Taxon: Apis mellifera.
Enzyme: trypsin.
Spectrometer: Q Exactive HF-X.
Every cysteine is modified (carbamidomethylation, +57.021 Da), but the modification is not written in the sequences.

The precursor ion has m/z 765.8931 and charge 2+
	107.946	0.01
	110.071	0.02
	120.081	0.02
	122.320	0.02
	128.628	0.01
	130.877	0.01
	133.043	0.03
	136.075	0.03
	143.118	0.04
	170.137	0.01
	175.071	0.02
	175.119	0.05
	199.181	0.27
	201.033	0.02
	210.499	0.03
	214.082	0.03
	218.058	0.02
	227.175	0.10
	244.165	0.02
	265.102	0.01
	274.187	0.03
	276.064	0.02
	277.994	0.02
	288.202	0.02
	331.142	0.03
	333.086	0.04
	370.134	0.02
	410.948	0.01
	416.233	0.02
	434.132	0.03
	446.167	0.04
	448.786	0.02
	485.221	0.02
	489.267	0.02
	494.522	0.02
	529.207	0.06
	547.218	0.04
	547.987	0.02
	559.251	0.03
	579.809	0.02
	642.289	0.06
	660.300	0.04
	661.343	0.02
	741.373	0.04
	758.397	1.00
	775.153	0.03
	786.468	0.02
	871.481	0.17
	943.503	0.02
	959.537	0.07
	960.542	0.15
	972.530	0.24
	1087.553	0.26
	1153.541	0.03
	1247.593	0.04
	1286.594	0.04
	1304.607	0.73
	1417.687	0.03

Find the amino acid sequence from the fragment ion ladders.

Converting the precursor at m/z 765.8931 (2+) to neutral mass gives 1529.772 Da.

y ions: C-terminus first, starting mass water plus a proton (19.018):
y1 175.119: +156.101 = R
y2 274.187: +99.068 = V
y(n) 661.343: +387.156 = a stretch of undetermined residues
y(n) 758.397: +97.054 = P
y(n) 871.481: +113.084 = L/I
y(n) 972.530: +101.049 = T
y(n) 1087.553: +115.023 = D
y(n) 1247.593: +160.040 = C(+57.02)
y(n) 1304.607: +57.014 = G
y(n) 1417.687: +113.080 = L/I
Mass difference, last y ion to MH+: 113.09 = L/I

In the b series, reading runs from the N-terminus and begins at a proton (1.007):
b2 227.175: +226.168 = tentatively L/I + L/I
b(n) 559.251: +332.076 = a stretch of undetermined residues
b(n) 660.300: +101.049 = T

What the steps support is LLGCDTLP[387.156 Da]VR; they leave the rest open. Leu and Ile weigh the same, so both are written L.

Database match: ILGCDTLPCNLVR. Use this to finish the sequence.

387.156: C(cam)NL, 387.158 by calculation
Its calculated mass is 1529.769 Da, and the precursor gives 1529.772.

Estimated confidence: firm
Interpreted peaks:
133.043 → immonium C(cam)
175.119 → y1
199.181 → a2
218.058 → internal GC
227.175 → b2
274.187 → y2
276.064 → internal CD
331.142 → internal LGC
333.086 → internal GCD
434.132 → internal GCDT
446.167 → internal LGCD
485.221 → internal LPCN
559.251 → b5
642.289 → b6-H2O
660.300 → b6
661.343 → y5
741.373 → y6-NH3
758.397 → y6
871.481 → y7
972.530 → y8
1087.553 → y9
1247.593 → y10
1286.594 → y11-H2O
1304.607 → y11
1417.687 → y12